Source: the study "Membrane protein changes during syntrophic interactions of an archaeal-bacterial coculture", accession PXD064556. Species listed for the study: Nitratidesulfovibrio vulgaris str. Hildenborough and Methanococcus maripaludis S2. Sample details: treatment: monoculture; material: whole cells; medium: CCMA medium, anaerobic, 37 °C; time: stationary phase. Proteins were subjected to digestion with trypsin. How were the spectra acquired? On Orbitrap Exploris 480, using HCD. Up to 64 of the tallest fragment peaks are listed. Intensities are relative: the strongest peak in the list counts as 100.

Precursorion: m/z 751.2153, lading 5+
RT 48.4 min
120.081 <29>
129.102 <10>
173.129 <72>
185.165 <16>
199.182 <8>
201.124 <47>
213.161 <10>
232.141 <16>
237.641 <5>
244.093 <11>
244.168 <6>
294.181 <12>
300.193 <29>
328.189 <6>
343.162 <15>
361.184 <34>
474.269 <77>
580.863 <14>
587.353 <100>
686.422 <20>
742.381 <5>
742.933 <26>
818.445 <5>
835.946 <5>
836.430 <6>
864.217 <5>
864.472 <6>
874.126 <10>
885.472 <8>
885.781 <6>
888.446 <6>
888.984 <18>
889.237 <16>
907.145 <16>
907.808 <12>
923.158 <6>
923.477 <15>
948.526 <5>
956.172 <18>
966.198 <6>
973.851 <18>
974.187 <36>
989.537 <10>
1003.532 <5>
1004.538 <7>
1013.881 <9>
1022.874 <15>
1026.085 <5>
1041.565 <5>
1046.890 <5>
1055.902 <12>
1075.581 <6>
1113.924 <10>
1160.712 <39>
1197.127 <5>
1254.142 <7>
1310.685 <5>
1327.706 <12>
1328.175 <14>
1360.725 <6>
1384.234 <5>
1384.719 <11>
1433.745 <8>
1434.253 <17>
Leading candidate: SIVLDSELEIHERIELVKKDLESGADFVIIEGR
Estimated probability: 90%
Formula: C166H275N43O55; Theoretical neutral mass: 3751.0044 Da; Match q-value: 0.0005; Protein match: Phosphosulfolactate synthase (comA, Q6M0J7); Location: 122-154; Taxon: Methanococcus maripaludis; Order not shown by the fragments: S1-I2, S6-V17, K18-A25, G32-R33
Peak identities:
immonium F	120.08
a2	173.13
int(IV-CO)	185.17
b2	201.12
int(IV)	213.16
y2	232.14
y4^2	237.64
int(GAD)	244.09
y5^2	294.18
b3	300.19
int(VLD)	328.19
y3	361.18
y4	474.27
y5	587.35
y6	686.42
y16^2	888.98
y8	948.53
b26^3	973.85
b26^3+i	974.19
b27^3	1022.87
b28^3	1055.90
y28^3	1075.58
y29^3	1113.92